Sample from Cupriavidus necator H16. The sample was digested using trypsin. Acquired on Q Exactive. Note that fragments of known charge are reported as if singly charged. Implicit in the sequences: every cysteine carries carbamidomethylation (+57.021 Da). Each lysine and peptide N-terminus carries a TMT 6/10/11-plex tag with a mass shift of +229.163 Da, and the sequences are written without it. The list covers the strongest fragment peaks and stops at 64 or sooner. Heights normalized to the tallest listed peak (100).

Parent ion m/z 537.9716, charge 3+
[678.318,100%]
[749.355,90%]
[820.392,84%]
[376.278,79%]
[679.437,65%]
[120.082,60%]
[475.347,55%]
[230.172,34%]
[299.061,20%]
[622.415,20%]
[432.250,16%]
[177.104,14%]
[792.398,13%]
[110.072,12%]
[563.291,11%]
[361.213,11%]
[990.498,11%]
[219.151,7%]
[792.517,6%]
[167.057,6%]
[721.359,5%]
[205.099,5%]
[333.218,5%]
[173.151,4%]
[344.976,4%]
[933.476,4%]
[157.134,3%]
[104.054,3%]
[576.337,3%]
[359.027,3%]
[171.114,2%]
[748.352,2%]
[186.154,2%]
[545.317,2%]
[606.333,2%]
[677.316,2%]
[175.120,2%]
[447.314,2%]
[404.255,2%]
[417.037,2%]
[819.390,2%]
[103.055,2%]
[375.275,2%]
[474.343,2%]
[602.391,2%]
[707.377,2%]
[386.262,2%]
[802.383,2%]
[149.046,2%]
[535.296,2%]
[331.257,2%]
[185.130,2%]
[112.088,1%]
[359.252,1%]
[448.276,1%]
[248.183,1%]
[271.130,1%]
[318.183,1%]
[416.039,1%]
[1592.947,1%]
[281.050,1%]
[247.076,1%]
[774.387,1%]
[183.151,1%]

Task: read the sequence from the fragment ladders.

The 3+ precursor ion, m/z 537.9716, has neutral mass 1610.893 Da.

Start at 19.018 (water plus a proton) and follow the y series from the C-terminus:
y1 376.278: +357.260 = K(+229.16)
y2 475.347: +99.069 = V
y3 622.415: +147.068 = F
y4 679.437: +57.022 = G
y5 792.517: +113.080 = L/I
MH+ minus the last y ion: 819.38 = a gap that this step does not resolve

b series read N-terminus first; origin at a proton (1.007):
b1 361.213: +360.206 = M with the terminal +229.16
b2 432.250: +71.037 = A
b3 563.291: +131.041 = M
b4 678.318: +115.027 = D
b5 749.355: +71.037 = A
b6 820.392: +71.037 = A
b7 933.476: +113.084 = L/I
b8 990.498: +57.022 = G
Last b ion to whole peptide (MH+, less water): 603.39 = a gap that this step does not resolve

The match is MAMDAAIGFVK (calculated mass 1610.893 Da). The steps do not tell L from I, so the letters chosen there are not shown by the ladders.

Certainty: 0.99
What each peak is: 104.054 (imm. M); 120.082 (imm. F); 157.134 (int AI-CO); 171.114 (int IG); 177.104 (int GF-CO); 185.130 (int AI); 205.099 (int GF); 230.172 (cleaved tag); 247.076 (int MD); 318.183 (int IGF); 333.218 (a1); 359.252 (y1-NH3); 361.213 (b1); 376.278 (y1); 404.255 (a2); 432.250 (b2); 475.347 (y2); 535.296 (a3); 563.291 (b3); 622.415 (y3); 678.318 (b4); 679.437 (y4); 721.359 (a5); 749.355 (b5); 792.398 (a6); 792.517 (y5); 802.383 (b6-H2O); 820.392 (b6); 933.476 (b7); 990.498 (b8)